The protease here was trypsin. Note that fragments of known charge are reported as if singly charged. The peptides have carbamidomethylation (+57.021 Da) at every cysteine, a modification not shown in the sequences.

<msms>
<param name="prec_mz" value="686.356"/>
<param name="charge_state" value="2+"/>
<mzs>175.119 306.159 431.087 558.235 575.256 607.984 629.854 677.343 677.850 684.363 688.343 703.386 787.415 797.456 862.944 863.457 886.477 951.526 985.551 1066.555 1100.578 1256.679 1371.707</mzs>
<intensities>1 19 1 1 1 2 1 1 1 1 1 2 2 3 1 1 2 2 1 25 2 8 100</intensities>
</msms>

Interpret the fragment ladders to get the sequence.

The neutral mass calculated from the precursor m/z 686.356 and charge 2+ is 1370.697 Da.

With water plus a proton (19.018) as the starting point, the y ladder from the C-terminus reads:
y1 175.119: +156.101 = R
y2 306.159: +131.040 = M
y(n) 575.256: +269.097 = unidentified residues
y(n) 688.343: +113.087 = L/I
y(n) 787.415: +99.072 = V
y(n) 886.477: +99.062 = V
y(n) 985.551: +99.074 = V
y(n) 1100.578: +115.027 = D
y(n) 1256.679: +156.101 = R
From: last y ion; to: whole peptide (MH+); difference: 115.03 = D

In the b series, reading runs from the N-terminus and begins at a proton (1.007):
b(n) 684.363: +683.356 = unidentified residues
b(n) 797.456: +113.093 = L/I
b(n) 951.526: +154.070 = a gap that fits G + P (order open)
b(n) 1066.555: +115.029 = D
From the last b ion to the whole peptide (MH+, less water): 287.14 = a gap that fits M + R, or T + W (order open)

The steps fix DRDVVVL<154.070>DMR, where a mass stands for residues that they leave open. Any L could be I.

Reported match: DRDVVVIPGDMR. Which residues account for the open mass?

154.070 Da is PG, whose residues add up to 154.074.
The whole peptide comes to 1370.698 Da, against 1370.697 measured.

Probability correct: 99%
Peak identities:
- 175.12: y1
- 306.16: y2
- 558.24: y5-17
- 575.26: y5
- 677.85: prec-17^2
- 684.36: b6
- 688.34: y6
- 787.42: y7
- 797.46: b7
- 886.48: y8
- 951.53: b9
- 985.55: y9
- 1066.56: b10
- 1100.58: y10
- 1256.68: y11
- 1371.71: prec